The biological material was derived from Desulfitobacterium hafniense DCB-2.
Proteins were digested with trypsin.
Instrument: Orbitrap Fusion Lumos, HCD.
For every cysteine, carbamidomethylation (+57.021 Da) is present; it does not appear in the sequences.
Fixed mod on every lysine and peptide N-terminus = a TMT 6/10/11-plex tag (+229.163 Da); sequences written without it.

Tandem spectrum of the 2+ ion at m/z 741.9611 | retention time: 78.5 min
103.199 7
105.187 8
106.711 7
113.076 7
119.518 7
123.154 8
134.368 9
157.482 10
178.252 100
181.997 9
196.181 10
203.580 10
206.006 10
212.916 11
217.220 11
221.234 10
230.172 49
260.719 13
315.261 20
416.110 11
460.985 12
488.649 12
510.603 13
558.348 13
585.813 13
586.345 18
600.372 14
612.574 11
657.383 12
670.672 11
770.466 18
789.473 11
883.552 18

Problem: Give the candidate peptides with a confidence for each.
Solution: INEALLSHK, 0.95

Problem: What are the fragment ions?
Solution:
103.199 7 ?
105.187 8 ?
106.711 7 ?
113.076 7 ?
119.518 7 ?
123.154 8 ?
134.368 9 ?
157.482 10 ?
178.252 100 ?
181.997 9 ?
196.181 10 ?
203.580 10 ?
206.006 10 ?
212.916 11 ?
217.220 11 ?
221.234 10 ?
230.172 49 whole tag
260.719 13 ?
315.261 20 a1+
416.110 11 ?
460.985 12 ?
488.649 12 ?
510.603 13 ?
558.348 13 a3+
585.813 13 ?
586.345 18 b3+
600.372 14 y3+
612.574 11 ?
657.383 12 b4+
670.672 11 ?
770.466 18 b5+
789.473 11 ?
883.552 18 b6+

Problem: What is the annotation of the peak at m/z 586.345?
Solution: m/z 586.345 is identified as b3+, representing the first 3 residues (INE), charge 1+.

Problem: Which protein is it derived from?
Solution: Probable glycine dehydrogenase (decarboxylating) subunit 1 (gcvPA, B8FT31), residues 396 to 404.

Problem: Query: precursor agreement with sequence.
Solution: With a calculated m/z of 741.9559, the error comes to +7.1 ppm.